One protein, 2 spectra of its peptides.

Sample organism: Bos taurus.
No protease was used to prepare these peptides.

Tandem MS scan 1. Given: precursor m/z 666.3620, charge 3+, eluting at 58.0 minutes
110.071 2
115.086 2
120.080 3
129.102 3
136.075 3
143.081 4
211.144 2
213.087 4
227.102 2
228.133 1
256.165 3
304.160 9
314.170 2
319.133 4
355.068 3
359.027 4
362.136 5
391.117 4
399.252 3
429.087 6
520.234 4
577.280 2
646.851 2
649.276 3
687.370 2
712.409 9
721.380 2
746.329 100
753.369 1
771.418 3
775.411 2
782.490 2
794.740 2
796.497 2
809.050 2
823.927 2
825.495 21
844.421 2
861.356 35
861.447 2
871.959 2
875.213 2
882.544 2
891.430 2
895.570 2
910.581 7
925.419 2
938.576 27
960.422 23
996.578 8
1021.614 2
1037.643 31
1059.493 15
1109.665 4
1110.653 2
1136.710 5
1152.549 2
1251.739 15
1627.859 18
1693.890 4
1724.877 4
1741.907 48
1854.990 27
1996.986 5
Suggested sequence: AALNSVRLLVVDPETDER
Estimated confidence: very strong
Other possibilities: none
Peak labels:
746.329 y6
1741.907 y15
861.356 y7
1037.643 b10
1854.990 y16
938.576 b9
960.422 y8
825.495 b8
1627.859 y14
1059.493 y9
1251.739 b12
304.160 y2
712.409 b7
910.581 a9
1136.710 b11
1724.877 y15-17
213.087 int DP
143.081 b2
520.234 y4
649.276 y5
256.165 b3
115.086 a2
314.170 int VVD
721.380 y12^2
227.102 int PE
228.133 int LN

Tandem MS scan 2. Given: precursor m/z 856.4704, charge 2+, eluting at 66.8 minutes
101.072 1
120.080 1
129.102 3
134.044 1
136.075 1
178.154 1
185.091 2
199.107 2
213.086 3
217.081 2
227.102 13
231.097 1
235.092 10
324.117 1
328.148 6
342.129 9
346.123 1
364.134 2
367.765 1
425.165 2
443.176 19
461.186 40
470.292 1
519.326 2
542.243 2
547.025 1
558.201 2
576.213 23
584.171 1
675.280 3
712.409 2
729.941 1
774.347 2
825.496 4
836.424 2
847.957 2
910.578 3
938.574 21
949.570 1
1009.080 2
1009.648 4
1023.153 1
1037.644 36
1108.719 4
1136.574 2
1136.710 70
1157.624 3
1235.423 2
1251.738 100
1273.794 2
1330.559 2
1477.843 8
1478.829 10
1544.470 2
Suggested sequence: AALNSVRLLVVDPETD
Estimated confidence: very strong
Other possibilities: none
Peak labels:
1251.738 b12
1136.710 b11
461.186 y4
1037.644 b10
576.213 y5
938.574 b9
443.176 y4-18
227.102 int PE
235.092 y2
342.129 int DPE
1477.843 b14
328.148 int PET
1009.648 a10
1108.719 a11
825.496 b8
910.578 a9
675.280 y6
213.086 int DP
519.326 b10^2
712.409 b7
774.347 y7
199.107 int PE-28
847.957 precursor-17^2
217.081 y2-18
558.201 y5-18
185.091 int DP-28
364.134 y3
134.044 y1
346.123 y3-18
231.097 int ET
324.117 int DPE-18

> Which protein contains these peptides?
Na(+)/H(+) exchange regulatory cofactor NHE-RF1 (NHERF1, Q3SZK8).

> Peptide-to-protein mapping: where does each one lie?
AALNSVRLLVVDPETD (81-96), AALNSVRLLVVDPETDER (81-98).

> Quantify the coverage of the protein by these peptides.
5% coverage, from 18 of 368 residues.